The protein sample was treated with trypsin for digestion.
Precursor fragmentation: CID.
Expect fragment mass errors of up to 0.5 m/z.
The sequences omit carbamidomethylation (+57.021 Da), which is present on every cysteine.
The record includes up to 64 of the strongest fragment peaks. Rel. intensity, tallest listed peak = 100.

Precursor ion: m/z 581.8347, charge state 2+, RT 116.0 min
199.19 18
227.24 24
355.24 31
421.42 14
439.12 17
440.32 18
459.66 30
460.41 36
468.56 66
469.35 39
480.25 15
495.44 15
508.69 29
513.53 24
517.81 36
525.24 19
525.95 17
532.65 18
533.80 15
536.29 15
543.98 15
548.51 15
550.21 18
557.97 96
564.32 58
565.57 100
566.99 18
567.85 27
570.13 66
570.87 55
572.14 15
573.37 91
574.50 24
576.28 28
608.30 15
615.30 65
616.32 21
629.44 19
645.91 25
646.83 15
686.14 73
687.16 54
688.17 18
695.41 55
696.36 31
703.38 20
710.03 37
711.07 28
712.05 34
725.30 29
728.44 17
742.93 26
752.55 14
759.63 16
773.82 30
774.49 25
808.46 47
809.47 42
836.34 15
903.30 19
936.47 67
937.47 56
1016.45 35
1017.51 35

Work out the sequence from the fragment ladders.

Given a precursor m/z of 581.8347 and a charge of 2+, the neutral mass equals 1161.655 Da.

y ions in order from the C-terminus, measured from water plus a proton (19.018):
y? 480.25: +461.23 = a gap, not read here
y? 608.30: +128.05 = K/Q
y? 695.41: +87.11 = S
y? 808.46: +113.05 = L/I
y? 936.47: +128.01 = K/Q
Intact peptide (MH+) less the final y ion: 226.19 = perhaps E + P, or L/I + L/I (order unknown)

b ions read from the N-terminal end; the starting point is a proton (1.007):
b2 227.24: +226.23 = perhaps E + P, or L/I + L/I (order unknown)
b3 355.24: +128.00 = K/Q
b? 1016.45: +661.21 = a gap, not read here
What remains between the final b ion and the whole peptide (MH+, less water)? 128.20 = K/Q

Across the two ladders, b 1016.45 to the complement of y 480.25: 333.03 = perhaps F + W, or M(+15.99) + W (order unknown)

From these steps alone: <226.23>(K/Q)LS(K/Q)<333.03>(K/Q). L stands for leucine or isoleucine, which have the same mass.

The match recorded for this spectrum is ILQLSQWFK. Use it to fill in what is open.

226.23: IL, 226.168 by calculation
333.03: WF, 333.148 by calculation
Its calculated mass is 1161.655 Da, and the precursor gives 1161.655.

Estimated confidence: high
Fragment annotation: [(480.25, "y3"), (608.30, "y4"), (695.41, "y5"), (808.46, "y6"), (936.47, "y7"), (227.24, "b2"), (355.24, "b3"), (1016.45, "b8"), (199.19, "a2"), (440.32, "a4"), (696.36, "y5 iso1")]